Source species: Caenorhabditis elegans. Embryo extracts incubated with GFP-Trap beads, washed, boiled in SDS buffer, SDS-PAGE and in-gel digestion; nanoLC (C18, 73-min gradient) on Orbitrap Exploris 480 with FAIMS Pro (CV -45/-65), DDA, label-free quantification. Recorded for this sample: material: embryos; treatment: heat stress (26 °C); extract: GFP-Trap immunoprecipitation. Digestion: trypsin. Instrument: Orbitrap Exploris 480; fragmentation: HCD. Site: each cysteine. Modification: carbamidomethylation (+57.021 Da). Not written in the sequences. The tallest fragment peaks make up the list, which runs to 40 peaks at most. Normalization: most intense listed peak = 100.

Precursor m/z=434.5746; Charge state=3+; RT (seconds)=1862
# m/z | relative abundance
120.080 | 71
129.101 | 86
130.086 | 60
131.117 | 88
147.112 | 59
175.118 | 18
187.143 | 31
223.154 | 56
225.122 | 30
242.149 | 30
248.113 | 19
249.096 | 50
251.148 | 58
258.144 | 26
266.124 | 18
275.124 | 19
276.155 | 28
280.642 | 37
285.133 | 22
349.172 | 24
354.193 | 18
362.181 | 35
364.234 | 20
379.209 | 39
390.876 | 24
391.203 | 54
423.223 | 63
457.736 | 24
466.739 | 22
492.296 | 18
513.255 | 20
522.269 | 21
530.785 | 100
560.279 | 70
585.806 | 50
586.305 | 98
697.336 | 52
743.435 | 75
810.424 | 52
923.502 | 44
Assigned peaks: 147.112 is y1 +K | 276.155 is y2 +E | 423.223 is y3 +F | 560.279 is y4 +H | 280.642 is y4^2 | 697.336 is y5 +H | 349.172 is y5^2 | 810.424 is y6 +I | 923.502 is y7 +L | 530.785 is y8^2 +H | 354.193 is y8^3 | 242.149 is b2 +IQ | 379.209 is b3 +H | 492.296 is b4 +L | 129.101 is y1-H2O | 130.086 is y1-NH3 | 258.144 is y2-H2O | 522.269 is y8-NH3^2 | 585.806 is y9-H2O^2 | 586.305 is y9-NH3^2 | 225.122 is b2-NH3 | 362.181 is b3-NH3 | 223.154 is HL-CO internal | 251.148 is HL internal | 266.124 is QH internal | 275.124 is HH internal | 285.133 is HF internal | 364.234 is HLI internal | 120.080 is immonium F
Likeliest peptide: IQHLIHHFEK
ID confidence: secure
PTMs: none
Calculated monoisotopic mass: 1300.7040 Da
Precursor error: -1.6 ppm
Intensity explained: 75%
Bonds covered: 8 of 9
Termini: one end was not made by the enzyme
Order not shown by the fragments: I1-Q2